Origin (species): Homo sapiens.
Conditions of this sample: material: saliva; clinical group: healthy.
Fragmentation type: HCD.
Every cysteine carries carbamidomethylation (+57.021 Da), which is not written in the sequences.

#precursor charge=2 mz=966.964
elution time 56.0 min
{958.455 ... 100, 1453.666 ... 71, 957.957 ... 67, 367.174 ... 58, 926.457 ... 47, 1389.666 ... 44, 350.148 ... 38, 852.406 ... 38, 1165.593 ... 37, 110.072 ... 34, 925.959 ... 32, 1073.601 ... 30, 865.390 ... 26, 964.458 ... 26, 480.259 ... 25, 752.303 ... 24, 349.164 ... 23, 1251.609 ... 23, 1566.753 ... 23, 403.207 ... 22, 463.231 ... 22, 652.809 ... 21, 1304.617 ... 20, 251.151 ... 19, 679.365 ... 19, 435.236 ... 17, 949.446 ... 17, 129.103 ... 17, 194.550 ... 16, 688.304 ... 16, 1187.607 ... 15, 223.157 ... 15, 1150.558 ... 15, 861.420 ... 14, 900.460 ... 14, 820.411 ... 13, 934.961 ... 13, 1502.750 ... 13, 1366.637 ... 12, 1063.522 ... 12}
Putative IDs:
- QTHISDTSVVLSM[Oxidation]DNNR (confidence 0.99)
Mods: oxidation on M13 | Elemental formula: C77H129N25O31S | Theoretical neutral mass: 1931.9007 Da | Matched intensity: 74% | Measured neutral mass: 1931.913 Da
Labelled peaks: {"imm(H)": 110.072, "int(HI-CO)": 223.157, "int(HI)": 251.151, "b3-H2O": 349.164, "b3-NH3": 350.148, "b3": 367.174, "y3": 403.207, "b4-NH3": 463.231, "b4": 480.259, "y6-CH4SO": 688.304, "y6": 752.303, "y15-CH4SO++": 820.411, "y15++": 852.406, "y7": 865.390, "y8-CH4SO": 900.460, "parent-CH4SO++": 934.961, "parent-H2O++": 957.957, "parent-NH3++": 958.455, "y8": 964.458, "y9": 1063.522, "y10": 1150.558, "y11-CH4SO": 1187.607, "y11": 1251.609, "y12": 1366.637, "y13-CH4SO": 1389.666, "y13": 1453.666, "y14-CH4SO": 1502.750, "y14": 1566.753}